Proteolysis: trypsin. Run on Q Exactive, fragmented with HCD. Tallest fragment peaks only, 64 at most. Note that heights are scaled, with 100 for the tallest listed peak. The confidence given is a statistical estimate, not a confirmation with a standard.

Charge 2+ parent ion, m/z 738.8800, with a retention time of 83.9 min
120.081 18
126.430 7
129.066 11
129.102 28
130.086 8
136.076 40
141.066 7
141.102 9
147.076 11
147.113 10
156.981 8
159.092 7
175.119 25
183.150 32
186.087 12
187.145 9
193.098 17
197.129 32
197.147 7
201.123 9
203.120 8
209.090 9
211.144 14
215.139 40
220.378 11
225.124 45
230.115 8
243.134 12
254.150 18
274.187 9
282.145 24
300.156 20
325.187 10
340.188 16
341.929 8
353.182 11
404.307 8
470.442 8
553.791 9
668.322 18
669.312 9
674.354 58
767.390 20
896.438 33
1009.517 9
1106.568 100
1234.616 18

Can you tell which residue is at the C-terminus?
Arginine (R)

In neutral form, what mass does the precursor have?
The value is 1475.745 Da, the product of (m/z − 1.00728) and 2.

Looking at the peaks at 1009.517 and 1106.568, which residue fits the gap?
The gap equals 97.051 and corresponds to proline (P), which has a residue mass of 97.053.

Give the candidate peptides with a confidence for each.
1) EIGAPLEVC[Carbamidomethyl]YAVR: confident, 99%

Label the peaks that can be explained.
129.07	internal-GA
136.08	immonium Y
175.12	y1
183.15	internal-PL-CO
211.14	internal-PL
215.14	a2
225.12	b2-H2O
243.13	b2
274.19	y2
282.15	b3-H2O
300.16	b3
340.19	internal-PLE
353.18	b4-H2O
553.79	y9 2+
668.32	y5
674.35	y12 2+
767.39	y6
896.44	y7
1009.52	y8
1106.57	y9
1234.62	y11

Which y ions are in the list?
y1, y2, y5, y6, y7, y8, y9, y11 and y12.

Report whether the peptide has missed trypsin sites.
No site was missed.

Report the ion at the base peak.
Assignment for m/z 1106.568: y9, i.e. the last 9 residues (PLEVCYAVR), charge 1+.